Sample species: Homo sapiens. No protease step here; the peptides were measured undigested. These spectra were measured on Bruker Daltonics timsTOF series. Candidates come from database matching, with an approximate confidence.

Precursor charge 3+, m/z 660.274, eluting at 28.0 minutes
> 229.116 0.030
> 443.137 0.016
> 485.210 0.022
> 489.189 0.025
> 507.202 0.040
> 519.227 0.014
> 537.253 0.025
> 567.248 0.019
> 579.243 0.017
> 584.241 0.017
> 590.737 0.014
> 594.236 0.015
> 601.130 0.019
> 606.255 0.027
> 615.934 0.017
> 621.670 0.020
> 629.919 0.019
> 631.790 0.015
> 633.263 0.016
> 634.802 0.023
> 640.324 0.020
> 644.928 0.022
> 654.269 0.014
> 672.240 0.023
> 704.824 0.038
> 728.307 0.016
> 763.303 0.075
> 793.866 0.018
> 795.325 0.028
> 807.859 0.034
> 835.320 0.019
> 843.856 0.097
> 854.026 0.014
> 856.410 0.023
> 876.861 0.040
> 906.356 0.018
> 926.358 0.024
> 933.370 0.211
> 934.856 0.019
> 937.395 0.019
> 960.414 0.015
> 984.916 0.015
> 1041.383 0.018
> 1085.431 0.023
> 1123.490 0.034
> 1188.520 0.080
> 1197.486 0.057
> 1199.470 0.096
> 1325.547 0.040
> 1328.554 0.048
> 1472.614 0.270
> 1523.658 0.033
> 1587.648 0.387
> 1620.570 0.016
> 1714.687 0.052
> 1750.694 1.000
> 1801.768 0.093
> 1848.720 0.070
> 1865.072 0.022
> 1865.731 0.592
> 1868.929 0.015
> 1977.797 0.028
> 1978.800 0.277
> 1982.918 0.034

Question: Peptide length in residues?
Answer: 14 residues.

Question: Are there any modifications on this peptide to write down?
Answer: Yes, it is modified: oxidation on M13.

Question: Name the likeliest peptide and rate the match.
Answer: LDYDFQRDYYDRM[+15.9949]Y, 99%

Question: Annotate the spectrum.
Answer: 229.116 (b2) | 485.210 (y3) | 489.189 (b4-H2O) | 507.202 (b4) | 584.241 (y12+++) | 590.737 (y8-NH3++) | 654.269 (b5) | 728.307 (y10-NH3++) | 763.303 (y5) | 926.358 (y6) | 933.370 (y13++) | 1041.383 (y7) | 1197.486 (y8) | 1199.470 (b9-NH3) | 1325.547 (y9) | 1472.614 (y10) | 1523.658 (y11-CH4SO) | 1587.648 (y11) | 1750.694 (y12) | 1848.720 (y13-NH3) | 1865.731 (y13) | 1978.800 (parent)